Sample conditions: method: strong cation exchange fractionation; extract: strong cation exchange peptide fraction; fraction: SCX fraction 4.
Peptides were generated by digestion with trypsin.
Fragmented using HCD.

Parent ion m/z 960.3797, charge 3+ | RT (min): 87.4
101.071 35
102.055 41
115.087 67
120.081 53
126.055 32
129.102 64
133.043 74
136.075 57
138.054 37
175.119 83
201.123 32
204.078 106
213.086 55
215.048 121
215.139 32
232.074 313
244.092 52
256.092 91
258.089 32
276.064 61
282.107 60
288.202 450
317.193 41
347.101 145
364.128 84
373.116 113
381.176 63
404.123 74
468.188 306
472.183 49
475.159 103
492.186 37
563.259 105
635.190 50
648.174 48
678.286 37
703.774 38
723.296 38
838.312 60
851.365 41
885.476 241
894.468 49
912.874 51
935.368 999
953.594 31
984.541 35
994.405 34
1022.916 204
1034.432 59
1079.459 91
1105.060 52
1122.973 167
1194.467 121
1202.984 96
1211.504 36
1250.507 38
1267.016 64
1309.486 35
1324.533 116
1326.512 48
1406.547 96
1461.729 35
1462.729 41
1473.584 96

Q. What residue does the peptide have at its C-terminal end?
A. Arginine, symbol R.

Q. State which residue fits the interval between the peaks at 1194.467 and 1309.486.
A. They sit 115.019 apart, and that matches aspartate (D) (residue mass 115.027).

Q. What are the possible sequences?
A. AC(+57.02)DQC(+57.02)SLGYRDFPDC(+57.02)VPC(+57.02)DC(+57.02)DLR (confidence 0.99)

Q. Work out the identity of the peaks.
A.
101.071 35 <immonium Q>
102.055 41 <n/a>
115.087 67 <n/a>
120.081 53 <immonium F>
126.055 32 <n/a>
129.102 64 <n/a>
133.043 74 <immonium C(cam)>
136.075 57 <immonium Y>
138.054 37 <n/a>
175.119 83 <y1>
201.123 32 <internal-SL>
204.078 106 <a2>
213.086 55 <internal-PD>
215.048 121 <n/a>
215.139 32 <n/a>
232.074 313 <b2>
244.092 52 <internal-DQ>
256.092 91 <n/a>
258.089 32 <internal-PC(+57.02)>
276.064 61 <internal-C(+57.02)D>
282.107 60 <n/a>
288.202 450 <y2>
317.193 41 <n/a>
347.101 145 <b3>
364.128 84 <n/a>
373.116 113 <internal-PDC(+57.02)>
381.176 63 <n/a>
404.123 74 <internal-C(+57.02)DQ>
468.188 306 <y7^2+>
472.183 49 <internal-PDC(+57.02)V>
475.159 103 <b4>
492.186 37 <n/a>
563.259 105 <y4>
635.190 50 <b5>
648.174 48 <internal-PC(+57.02)DC(+57.02)D>
678.286 37 <y5>
703.774 38 <y11^2+>
723.296 38 <n/a>
838.312 60 <y6>
851.365 41 <n/a>
885.476 241 <n/a>
894.468 49 <n/a>
912.874 51 <y14^2+>
935.368 999 <y7>
953.594 31 <n/a>
984.541 35 <n/a>
994.405 34 <y15^2+>
1022.916 204 <y16^2+>
1034.432 59 <y8>
1079.459 91 <y17^2+>
1105.060 52 <n/a>
1122.973 167 <y18^2+>
1194.467 121 <y9>
1202.984 96 <y19^2+>
1211.504 36 <n/a>
1250.507 38 <n/a>
1267.016 64 <y20^2+>
1309.486 35 <y10>
1324.533 116 <y21^2+>
1326.512 48 <b11>
1406.547 96 <y11>
1461.729 35 <n/a>
1462.729 41 <n/a>
1473.584 96 <b12>

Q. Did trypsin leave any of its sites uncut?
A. No cut occurred after R10, so the count is 1.

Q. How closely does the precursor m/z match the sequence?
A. Calculation gives m/z 960.3819, hence an error of -2.2 ppm.